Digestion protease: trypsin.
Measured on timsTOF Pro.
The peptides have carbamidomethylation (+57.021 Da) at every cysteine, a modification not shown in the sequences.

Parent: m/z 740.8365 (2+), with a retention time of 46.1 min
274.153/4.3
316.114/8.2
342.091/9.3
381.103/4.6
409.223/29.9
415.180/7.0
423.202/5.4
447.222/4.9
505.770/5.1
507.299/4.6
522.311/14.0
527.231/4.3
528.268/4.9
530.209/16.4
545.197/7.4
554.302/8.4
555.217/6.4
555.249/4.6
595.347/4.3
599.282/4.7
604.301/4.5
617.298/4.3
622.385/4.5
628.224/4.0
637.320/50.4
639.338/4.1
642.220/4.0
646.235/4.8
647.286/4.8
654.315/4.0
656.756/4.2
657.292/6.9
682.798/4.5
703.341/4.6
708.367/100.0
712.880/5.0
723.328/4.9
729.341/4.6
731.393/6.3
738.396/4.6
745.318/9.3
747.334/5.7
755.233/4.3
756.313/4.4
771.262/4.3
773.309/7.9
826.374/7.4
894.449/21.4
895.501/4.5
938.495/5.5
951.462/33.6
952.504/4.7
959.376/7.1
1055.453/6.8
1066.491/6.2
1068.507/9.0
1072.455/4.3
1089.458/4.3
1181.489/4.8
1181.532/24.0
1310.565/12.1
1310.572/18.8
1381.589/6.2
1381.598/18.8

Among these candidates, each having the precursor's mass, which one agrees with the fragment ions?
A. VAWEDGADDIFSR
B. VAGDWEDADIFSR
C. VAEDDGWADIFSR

It's C: VAEDDGWADIFSR. Series b and y, matched ions: 7 for A, 9 for B and 15 for C.

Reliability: very high
Peak identities: 708.37 y6, 637.32 y5, 951.46 y8, 409.22 y3, 1181.53 y10, 894.45 y7, 1381.60 y12, 530.21 b5, 522.31 y4, 1310.57 y11, 745.32 a7, 316.11 internal AED, 773.31 b7, 959.38 b9, 415.18 b4, 1066.49 y9, 447.22 internal ADIF, 682.80 y12-NH3 2+, 1072.46 b10